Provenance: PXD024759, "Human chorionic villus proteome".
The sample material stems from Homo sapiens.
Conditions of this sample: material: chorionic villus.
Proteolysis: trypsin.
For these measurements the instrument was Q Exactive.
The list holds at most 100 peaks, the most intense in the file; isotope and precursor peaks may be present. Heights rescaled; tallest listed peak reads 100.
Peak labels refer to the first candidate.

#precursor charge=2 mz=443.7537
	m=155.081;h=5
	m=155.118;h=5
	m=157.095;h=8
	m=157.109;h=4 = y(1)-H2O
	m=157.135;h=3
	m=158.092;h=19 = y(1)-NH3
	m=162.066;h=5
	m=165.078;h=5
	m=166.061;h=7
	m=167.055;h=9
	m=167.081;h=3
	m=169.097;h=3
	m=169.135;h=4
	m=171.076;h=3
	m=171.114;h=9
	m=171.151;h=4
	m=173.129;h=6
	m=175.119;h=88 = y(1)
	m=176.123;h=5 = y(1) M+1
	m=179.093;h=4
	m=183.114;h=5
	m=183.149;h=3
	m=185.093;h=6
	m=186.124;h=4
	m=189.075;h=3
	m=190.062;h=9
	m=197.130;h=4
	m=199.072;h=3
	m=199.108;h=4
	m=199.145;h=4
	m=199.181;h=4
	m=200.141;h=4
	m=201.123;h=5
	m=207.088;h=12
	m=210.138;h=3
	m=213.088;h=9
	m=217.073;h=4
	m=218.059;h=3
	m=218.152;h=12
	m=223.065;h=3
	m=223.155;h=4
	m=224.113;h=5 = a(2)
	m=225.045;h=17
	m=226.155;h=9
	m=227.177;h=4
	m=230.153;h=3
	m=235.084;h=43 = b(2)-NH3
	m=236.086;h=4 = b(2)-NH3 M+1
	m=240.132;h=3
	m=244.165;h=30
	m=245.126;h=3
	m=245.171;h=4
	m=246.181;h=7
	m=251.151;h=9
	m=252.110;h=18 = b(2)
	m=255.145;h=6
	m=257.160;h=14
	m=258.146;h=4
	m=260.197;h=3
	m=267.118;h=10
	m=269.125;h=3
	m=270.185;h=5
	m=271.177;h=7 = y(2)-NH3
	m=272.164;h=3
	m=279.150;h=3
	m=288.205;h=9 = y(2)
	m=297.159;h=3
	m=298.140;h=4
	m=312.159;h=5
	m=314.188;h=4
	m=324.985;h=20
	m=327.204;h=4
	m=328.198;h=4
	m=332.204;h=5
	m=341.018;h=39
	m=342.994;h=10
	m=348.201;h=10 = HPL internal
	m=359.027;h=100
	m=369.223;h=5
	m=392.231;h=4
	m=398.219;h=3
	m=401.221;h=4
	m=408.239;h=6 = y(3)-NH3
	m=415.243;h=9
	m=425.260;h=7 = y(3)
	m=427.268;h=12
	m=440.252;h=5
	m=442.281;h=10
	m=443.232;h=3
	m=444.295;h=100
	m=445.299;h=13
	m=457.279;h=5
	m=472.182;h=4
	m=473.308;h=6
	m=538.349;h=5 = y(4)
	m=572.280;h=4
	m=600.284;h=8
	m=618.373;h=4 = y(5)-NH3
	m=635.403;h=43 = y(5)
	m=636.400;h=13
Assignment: NHPLHIR
Estimated confidence: 0.99
Close rivals: none
Elemental formula: C39H63N15O9
Theoretical neutral mass: 885.4933 Da
Bonds covered: 5 of 6
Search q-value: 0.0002
Source protein: 2-hydroxyacyl-CoA lyase 2 (ILVBL, A1L0T0)
Location: 328-334
Observed mass: 885.493 Da